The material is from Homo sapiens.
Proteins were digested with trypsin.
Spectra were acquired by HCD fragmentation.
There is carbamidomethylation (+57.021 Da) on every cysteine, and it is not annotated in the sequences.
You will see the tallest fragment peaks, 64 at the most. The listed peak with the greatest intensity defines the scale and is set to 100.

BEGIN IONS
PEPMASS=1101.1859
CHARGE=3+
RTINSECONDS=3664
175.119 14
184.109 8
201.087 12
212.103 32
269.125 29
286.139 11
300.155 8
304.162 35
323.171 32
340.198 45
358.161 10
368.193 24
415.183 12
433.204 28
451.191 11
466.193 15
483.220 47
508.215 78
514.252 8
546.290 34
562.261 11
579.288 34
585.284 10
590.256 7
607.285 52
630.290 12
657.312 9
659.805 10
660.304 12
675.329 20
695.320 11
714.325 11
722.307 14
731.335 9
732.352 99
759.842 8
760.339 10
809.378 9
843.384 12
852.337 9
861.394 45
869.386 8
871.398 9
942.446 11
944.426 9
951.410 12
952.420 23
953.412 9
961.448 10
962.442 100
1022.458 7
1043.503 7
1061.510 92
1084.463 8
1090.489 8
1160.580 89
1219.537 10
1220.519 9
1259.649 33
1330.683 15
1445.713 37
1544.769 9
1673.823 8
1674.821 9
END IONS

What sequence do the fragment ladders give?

Precursor (3+) at m/z 1101.1859: neutral mass 3300.536 Da.

Stepping through the y ions from the C-terminus, beginning from water plus a proton (19.018):
y1 175.119: +156.101 = R
y2 304.162: +129.043 = E
y3 433.204: +129.042 = E
y4 546.290: +113.086 = L/I
y5 675.329: +129.039 = E
y6 732.352: +57.023 = G
y7 861.394: +129.042 = E
y8 962.442: +101.048 = T
y9 1061.510: +99.068 = V
y10 1160.580: +99.070 = V
y11 1259.649: +99.069 = V
y12 1330.683: +71.034 = A
y13 1445.713: +115.030 = D
y14 1544.769: +99.056 = V
y15 1673.823: +129.054 = E
MH+ - last y ion: 1627.72 = an unread stretch

Take a proton (1.007) as the start and read the b series from the N-terminus:
b? 451.191: +450.184 = an unread stretch
b? 508.215: +57.024 = G
b? 607.285: +99.070 = V
b? 722.307: +115.022 = D
b? 869.386: +147.079 = F

Between the cleavages of b 869.386 and y 1673.823, by the precursor mass: 759.34 = an unread stretch

Reading, N- to C-terminus: (450.184 Da)GVDF(759.34 Da)EVDAVVVTEGELEER (unresolved stretches are given as masses). Mass does not tell L from I, so L stands for either.

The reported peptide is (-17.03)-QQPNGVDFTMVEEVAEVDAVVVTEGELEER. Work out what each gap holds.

The gap of 450.184 is (-17.03)-QQPN, calculated 450.186.
The gap of 759.34 is TMVEEVA, calculated 759.347.
Peptide mass: 3300.534 Da (calculated).

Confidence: 0.99
Identified fragments:
  175.119 y1
  304.162 y2
  433.204 y3
  546.290 y4
  675.329 y5
  732.352 y6
  861.394 y7
  962.442 y8
  1061.510 y9
  1160.580 y10
  1259.649 y11
  1330.683 y12
  1445.713 y13
  1544.769 y14
  1673.823 y15
  451.191 b4
  508.215 b5
  607.285 b6
  722.307 b7
  869.386 b8
  843.384 y7-18
  944.426 y8-18
  1043.503 y9-18
  590.256 b6-17
  952.420 b9-18
  212.103 a2
  579.288 a6
  201.087 int AE
  269.125 int PNG
  286.139 int VDA
  300.155 int EVA
  358.161 int VEE
  368.193 int PNGV
  415.183 int AEVD
  483.220 int PNGVD
  630.290 int PNGVDF
  1674.821 y15 iso1